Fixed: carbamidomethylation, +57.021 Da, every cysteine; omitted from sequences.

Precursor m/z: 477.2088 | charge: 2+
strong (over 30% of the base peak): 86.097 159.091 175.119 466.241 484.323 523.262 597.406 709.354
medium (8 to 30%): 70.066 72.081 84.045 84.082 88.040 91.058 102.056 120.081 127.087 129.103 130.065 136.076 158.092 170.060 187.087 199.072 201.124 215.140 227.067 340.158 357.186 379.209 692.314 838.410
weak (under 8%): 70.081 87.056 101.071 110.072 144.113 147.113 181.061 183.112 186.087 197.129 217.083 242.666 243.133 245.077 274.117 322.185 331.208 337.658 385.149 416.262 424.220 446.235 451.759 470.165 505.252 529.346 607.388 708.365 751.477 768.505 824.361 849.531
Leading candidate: EDWGSGFR, probability 99%
Modified residues: none
Monoisotopic mass: 952.4039 Da
Backbone bonds with an ion: 7 of 7
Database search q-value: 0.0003
Precursor neutral mass: 952.403 Da
Marked peaks: {"E-18 immonium": 84.045, "D immonium": 88.040, "a1": 102.056, "F immonium": 120.081, "y1-17": 158.092, "W immonium": 159.091, "y1": 175.119, "a2": 217.083, "b2-18": 227.067, "b2": 245.077, "y2": 322.185, "y3": 379.209, "y4": 466.241, "b4-18": 470.165, "y5-18": 505.252, "y5": 523.262, "y6-17": 692.314, "y7": 824.361}

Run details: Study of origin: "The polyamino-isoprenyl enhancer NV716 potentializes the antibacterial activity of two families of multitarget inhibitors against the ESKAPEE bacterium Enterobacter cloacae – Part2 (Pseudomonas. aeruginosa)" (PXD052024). Taxonomy: Pseudomonas aeruginosa BWHPSA046. Sample details: strain: PAO1; material: total cell lysate; extract: streptavidin enrichment of desthiobiotin-clicked proteins. The proteins underwent trypsin digestion. Acquisition was done on Q Exactive Plus. Fragments with a clear isotope pattern were recalculated as singly charged ions.